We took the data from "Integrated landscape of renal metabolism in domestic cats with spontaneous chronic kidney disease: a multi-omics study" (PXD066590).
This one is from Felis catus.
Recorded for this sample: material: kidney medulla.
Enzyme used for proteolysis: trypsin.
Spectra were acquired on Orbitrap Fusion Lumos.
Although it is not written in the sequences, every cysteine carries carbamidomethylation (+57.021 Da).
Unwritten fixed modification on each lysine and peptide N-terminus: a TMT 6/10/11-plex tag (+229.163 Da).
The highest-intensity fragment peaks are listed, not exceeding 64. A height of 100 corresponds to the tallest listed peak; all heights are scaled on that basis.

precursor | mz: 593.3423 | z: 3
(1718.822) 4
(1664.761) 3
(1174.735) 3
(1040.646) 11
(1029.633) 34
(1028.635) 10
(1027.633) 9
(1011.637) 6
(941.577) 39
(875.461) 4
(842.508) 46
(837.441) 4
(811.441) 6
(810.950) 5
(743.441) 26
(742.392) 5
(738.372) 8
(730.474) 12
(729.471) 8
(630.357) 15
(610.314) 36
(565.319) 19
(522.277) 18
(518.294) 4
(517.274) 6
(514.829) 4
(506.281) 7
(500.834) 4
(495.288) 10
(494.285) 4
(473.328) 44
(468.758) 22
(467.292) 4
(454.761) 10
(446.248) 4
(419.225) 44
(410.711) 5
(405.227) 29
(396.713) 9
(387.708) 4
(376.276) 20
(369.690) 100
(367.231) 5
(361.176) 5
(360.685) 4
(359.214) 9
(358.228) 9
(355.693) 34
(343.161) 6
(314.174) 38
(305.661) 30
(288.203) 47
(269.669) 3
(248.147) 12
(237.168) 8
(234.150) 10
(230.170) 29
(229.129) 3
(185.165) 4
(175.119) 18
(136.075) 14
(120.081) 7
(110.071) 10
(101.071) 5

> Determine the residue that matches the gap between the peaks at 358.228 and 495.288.
Gap 137.060: histidine (H), residue mass 137.059.

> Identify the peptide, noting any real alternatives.
AGHDQVVVLLNDIR, almost certain

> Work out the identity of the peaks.
Imm-Q (101.071), Imm-H (110.071), y1+ (175.119), intact tag (230.170), b3++ (248.147), y2+ (288.203), b4++ (305.661), DQV internal (343.161), b2+ (358.228), b5-H2O++ (360.685), b5-NH3++ (361.176), b5++ (369.690), b6-NH3++ (410.711), b6++ (419.225), a3+ (467.292), b7++ (468.758), b3+ (495.288), y4+ (517.274), b8++ (518.294), b4+ (610.314), y5+ (630.357), b5+ (738.372), y6+ (743.441), b6+ (837.441), y7+ (842.508), y8+ (941.577), y9+ (1040.646)

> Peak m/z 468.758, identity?
It is b7++ at m/z 468.758: the first 7 residues (AGHDQVV), charge 2+.

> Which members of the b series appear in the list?
b2, b3, b4, b5, b6, b7 and b8.

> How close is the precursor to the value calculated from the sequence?
The calculated m/z equals 593.3423; accordingly, the error equals +0.1 ppm.